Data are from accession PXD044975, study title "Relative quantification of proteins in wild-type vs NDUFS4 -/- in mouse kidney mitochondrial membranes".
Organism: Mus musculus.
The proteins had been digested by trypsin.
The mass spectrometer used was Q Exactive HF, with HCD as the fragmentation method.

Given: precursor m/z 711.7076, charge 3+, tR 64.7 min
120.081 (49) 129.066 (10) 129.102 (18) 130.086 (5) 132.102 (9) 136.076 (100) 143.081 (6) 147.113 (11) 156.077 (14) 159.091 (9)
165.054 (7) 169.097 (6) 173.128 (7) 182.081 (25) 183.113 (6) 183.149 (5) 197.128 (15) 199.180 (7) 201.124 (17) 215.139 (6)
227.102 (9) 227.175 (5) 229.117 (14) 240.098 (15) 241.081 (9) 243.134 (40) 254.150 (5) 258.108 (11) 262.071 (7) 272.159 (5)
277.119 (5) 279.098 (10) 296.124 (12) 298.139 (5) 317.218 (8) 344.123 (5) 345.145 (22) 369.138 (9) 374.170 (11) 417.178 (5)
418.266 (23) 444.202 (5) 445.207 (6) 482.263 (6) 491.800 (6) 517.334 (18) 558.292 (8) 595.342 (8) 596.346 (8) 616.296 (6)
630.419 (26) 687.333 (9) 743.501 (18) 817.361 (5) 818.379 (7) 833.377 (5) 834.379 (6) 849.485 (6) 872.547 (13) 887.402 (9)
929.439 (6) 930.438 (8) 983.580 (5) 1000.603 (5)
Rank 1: APEFIEMSVEQEILVTGIK - 99%
Modified residues: none
Calculated monoisotopic mass: 2132.1075 Da
Error: -3.1 ppm
Share of listed intensity explained: 39%
Bonds covered: 14 of 18
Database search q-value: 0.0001
Protein: ATP synthase F(1) complex catalytic subunit beta, mitochondrial (Atp5f1b, P56480)
Position in protein: 170-188
Observed mass: 2132.101 Da
Cleavage: one end was not made by the enzyme
Stretches of unproven order: A1-P2, S8-E10, G17-I18
Peak annotations:
120.081 (49)[imm F] 129.066 (10)[unknown] 129.102 (18)[y1-18] 130.086 (5)[y1-17] 132.102 (9)[unknown] 136.076 (100)[unknown] 143.081 (6)[unknown] 147.113 (11)[y1] 156.077 (14)[unknown] 159.091 (9)[unknown]
165.054 (7)[unknown] 169.097 (6)[b2] 173.128 (7)[unknown] 182.081 (25)[unknown] 183.113 (6)[unknown] 183.149 (5)[unknown] 197.128 (15)[unknown] 199.180 (7)[unknown] 201.124 (17)[y4-17^2] 215.139 (6)[unknown]
227.102 (9)[unknown] 227.175 (5)[unknown] 229.117 (14)[unknown] 240.098 (15)[unknown] 241.081 (9)[unknown] 243.134 (40)[unknown] 254.150 (5)[internal TGI-18] 258.108 (11)[unknown] 262.071 (7)[unknown] 272.159 (5)[internal TGI]
277.119 (5)[unknown] 279.098 (10)[unknown] 296.124 (12)[unknown] 298.139 (5)[b3] 317.218 (8)[y3] 344.123 (5)[unknown] 345.145 (22)[unknown] 369.138 (9)[unknown] 374.170 (11)[internal PEF] 417.178 (5)[unknown]
418.266 (23)[y4] 444.202 (5)[unknown] 445.207 (6)[b4] 482.263 (6)[unknown] 491.800 (6)[y9-18^2] 517.334 (18)[y5] 558.292 (8)[b5] 595.342 (8)[unknown] 596.346 (8)[unknown] 616.296 (6)[internal PEFIE]
630.419 (26)[y6] 687.333 (9)[b6] 743.501 (18)[y7] 817.361 (5)[unknown] 818.379 (7)[b7] 833.377 (5)[unknown] 834.379 (6)[unknown] 849.485 (6)[unknown] 872.547 (13)[y8] 887.402 (9)[b8-18]
929.439 (6)[unknown] 930.438 (8)[unknown] 983.580 (5)[y9-17] 1000.603 (5)[y9]